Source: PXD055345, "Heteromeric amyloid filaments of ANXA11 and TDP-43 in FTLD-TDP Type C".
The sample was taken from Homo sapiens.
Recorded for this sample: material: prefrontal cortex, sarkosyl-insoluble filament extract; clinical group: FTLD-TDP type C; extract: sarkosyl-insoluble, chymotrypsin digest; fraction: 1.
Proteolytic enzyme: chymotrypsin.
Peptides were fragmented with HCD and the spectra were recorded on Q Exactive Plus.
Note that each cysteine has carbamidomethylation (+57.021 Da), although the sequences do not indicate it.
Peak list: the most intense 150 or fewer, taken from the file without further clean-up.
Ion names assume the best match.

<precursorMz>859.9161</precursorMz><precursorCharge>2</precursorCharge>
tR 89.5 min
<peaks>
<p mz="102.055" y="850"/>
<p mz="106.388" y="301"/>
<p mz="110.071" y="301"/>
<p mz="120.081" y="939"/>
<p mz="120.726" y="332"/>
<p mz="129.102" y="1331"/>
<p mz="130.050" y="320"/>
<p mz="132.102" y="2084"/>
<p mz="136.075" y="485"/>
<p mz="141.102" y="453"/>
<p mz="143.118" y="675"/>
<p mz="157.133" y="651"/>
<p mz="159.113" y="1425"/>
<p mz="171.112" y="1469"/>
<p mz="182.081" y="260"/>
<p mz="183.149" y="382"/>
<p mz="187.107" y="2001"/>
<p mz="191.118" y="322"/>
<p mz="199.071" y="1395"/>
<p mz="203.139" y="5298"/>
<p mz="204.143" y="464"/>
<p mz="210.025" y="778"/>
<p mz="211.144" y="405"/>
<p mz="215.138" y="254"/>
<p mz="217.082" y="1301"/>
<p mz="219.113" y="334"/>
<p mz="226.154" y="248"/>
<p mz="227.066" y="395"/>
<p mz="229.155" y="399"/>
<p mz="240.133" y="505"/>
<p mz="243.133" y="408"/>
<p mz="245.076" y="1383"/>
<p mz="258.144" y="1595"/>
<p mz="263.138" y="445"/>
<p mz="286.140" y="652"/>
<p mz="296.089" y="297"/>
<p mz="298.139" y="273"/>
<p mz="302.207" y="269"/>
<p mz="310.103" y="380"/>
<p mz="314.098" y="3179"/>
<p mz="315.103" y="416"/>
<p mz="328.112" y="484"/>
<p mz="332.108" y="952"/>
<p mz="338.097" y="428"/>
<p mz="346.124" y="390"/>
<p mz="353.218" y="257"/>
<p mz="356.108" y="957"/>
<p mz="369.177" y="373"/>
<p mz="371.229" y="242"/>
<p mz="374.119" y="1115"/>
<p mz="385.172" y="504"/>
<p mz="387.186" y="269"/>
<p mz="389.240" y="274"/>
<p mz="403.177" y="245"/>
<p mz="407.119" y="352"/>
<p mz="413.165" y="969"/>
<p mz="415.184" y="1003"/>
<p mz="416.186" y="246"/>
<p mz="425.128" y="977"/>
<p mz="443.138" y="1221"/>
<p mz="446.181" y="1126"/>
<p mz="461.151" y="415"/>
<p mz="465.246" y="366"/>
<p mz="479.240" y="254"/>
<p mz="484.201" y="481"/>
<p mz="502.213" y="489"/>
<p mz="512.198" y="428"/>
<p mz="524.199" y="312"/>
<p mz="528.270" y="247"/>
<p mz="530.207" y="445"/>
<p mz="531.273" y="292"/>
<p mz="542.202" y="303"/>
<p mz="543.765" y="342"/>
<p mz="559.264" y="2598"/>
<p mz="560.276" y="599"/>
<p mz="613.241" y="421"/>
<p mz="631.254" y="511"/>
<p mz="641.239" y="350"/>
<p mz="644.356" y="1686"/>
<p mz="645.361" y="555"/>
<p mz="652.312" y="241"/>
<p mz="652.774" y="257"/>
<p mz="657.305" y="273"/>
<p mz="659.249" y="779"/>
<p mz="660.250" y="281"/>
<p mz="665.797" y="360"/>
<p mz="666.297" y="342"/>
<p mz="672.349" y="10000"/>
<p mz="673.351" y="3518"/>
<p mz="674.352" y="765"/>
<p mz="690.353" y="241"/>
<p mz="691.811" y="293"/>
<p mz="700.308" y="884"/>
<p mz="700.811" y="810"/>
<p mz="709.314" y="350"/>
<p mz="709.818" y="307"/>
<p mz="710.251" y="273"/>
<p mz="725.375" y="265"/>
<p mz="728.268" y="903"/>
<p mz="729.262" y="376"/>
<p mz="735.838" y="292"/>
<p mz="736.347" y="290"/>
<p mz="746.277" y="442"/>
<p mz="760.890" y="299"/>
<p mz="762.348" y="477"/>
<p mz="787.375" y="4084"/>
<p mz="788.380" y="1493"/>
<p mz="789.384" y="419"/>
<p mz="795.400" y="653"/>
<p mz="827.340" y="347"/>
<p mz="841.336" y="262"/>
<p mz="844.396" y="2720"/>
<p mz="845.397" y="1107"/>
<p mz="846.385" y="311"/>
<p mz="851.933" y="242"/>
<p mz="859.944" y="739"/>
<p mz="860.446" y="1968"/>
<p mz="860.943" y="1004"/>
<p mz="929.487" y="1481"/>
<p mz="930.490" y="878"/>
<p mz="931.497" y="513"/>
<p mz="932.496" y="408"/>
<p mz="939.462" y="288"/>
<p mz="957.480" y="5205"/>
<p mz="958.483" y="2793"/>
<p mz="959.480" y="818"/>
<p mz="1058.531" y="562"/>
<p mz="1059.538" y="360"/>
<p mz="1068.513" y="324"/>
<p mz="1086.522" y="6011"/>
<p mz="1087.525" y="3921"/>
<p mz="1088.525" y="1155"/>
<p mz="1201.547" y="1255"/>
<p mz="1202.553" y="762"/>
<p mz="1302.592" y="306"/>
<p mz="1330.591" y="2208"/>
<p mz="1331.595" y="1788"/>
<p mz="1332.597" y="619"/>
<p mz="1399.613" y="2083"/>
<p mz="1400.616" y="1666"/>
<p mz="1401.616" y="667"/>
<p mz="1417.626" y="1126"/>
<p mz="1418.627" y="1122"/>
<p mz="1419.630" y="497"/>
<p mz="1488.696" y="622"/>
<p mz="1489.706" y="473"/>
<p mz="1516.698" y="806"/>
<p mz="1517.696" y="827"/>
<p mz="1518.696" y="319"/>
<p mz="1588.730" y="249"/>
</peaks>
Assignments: y1 +L 132.10, y2 +A 203.14, y3 +V 302.21, y4 +S 389.24, y7 +EDE 762.35, b3 +RCE 446.18, b4 +L 559.26, b5 +I 672.35, b6 +N(deam) 787.38, b7 +G 844.40, b8 +I 957.48, b8²⁺ 479.24, b9 +E 1086.52, b9²⁺ 543.77, b10 +D 1201.55, b11 +E 1330.59, b11²⁺ 665.80, b12 +S 1417.63, b12²⁺ 709.31, b13 +V 1516.70, y4-H2O 371.23, b8-H2O 939.46, b9-H2O 1068.51, b12-H2O 1399.61, b12-H2O²⁺ 700.31, a4 531.27, a5 644.36, a8 929.49, a9 1058.53, a11 1302.59, a13 1488.70, internal GI-CO 143.12, internal SV-CO 159.11, internal GI 171.11, internal SV 187.11, internal ES-H2O 199.07, internal EL-CO 215.14, internal ES 217.08, internal ED-H2O 227.07, internal SVA-H2O 240.13, internal EL 243.13, internal ED 245.08, internal SVA 258.14, internal IN(deam)G 286.14, internal DES-H2O 314.10, internal DES 332.11, internal EDE-H2O 356.11, internal EDE 374.12, internal ESVA 387.19, internal N(deam)GIE 415.18, internal EDES 461.15, imm(E) 102.06, y2 iso1 204.14, internal DES-H2O iso1 315.10, internal N(deam)GIE iso1 416.19, a5 iso1 645.36, b11²⁺ iso1 666.30, b5 iso1 673.35, b5 iso2 674.35, b12-H2O²⁺ iso1 700.81, b12²⁺ iso1 709.82, b6 iso1 788.38, b6 iso2 789.38, b7 iso1 845.40, a8 iso1 930.49, a8 iso2 931.50, a8 iso3 932.50, b8 iso1 958.48, b8 iso2 959.48, a9 iso1 1059.54, b9 iso1 1087.53, b9 iso2 1088.53, b10 iso1 1202.55, b11 iso1 1331.60, b11 iso2 1332.60, b12-H2O iso1 1400.62, b12-H2O iso2 1401.62, b12 iso1 1418.63, b12 iso2 1419.63, a13 iso1 1489.71, b13 iso1 1517.70, b13 iso2 1518.70
Peptide matches:
1) RCELIN(deam)GIEDESVAL, 99%
Monoisotopic mass: 1717.8193 Da
Mass error: -0.9 ppm
Intensity explained: 77%
Bonds covered: 12 of 14
Protein: Hyaluronan and proteoglycan link protein 2 (HAPLN2, Q9GZV7)
Measured neutral mass: 1717.818 Da